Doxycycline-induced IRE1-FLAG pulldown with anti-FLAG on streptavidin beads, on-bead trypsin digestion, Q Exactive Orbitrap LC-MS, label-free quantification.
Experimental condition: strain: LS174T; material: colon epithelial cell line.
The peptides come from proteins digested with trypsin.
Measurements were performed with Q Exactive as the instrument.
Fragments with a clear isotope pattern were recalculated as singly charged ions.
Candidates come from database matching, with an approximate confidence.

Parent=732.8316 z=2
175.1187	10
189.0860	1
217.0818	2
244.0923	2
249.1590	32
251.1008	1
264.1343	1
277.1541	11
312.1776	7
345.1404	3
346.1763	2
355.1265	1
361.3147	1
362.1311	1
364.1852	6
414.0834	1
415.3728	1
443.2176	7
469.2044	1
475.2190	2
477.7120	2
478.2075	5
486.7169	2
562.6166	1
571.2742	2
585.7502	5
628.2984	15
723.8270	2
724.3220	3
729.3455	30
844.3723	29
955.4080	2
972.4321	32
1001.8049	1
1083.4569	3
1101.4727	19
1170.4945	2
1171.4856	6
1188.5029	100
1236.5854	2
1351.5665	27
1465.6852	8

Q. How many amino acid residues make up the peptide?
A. 12 residues.

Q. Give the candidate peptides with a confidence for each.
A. IYSEQDTGQMHR
Confidence: high

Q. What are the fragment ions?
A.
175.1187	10 y1
189.0860	1 int. SE-CO
217.0818	2 int. SE
244.0923	2 int. QD
249.1590	32 a2
251.1008	1 int. YS
264.1343	1 ?
277.1541	11 b2
312.1776	7 y2
345.1404	3 int. SEQ
346.1763	2 b3-H2O
355.1265	1 ?
361.3147	1 ?
362.1311	1 ?
364.1852	6 b3
414.0834	1 ?
415.3728	1 ?
443.2176	7 y3
469.2044	1 ?
475.2190	2 b4-H2O
477.7120	2 y8-H2O++
478.2075	5 y8-NH3++
486.7169	2 y8++
562.6166	1 ?
571.2742	2 y4
585.7502	5 y10-H2O++
628.2984	15 y5
723.8270	2 precursor-H2O++
724.3220	3 precursor-NH3++
729.3455	30 y6
844.3723	29 y7
955.4080	2 y8-NH3
972.4321	32 y8
1001.8049	1 ?
1083.4569	3 y9-H2O
1101.4727	19 y9
1170.4945	2 y10-H2O
1171.4856	6 y10-NH3
1188.5029	100 y10
1236.5854	2 ?
1351.5665	27 y11
1465.6852	8 ?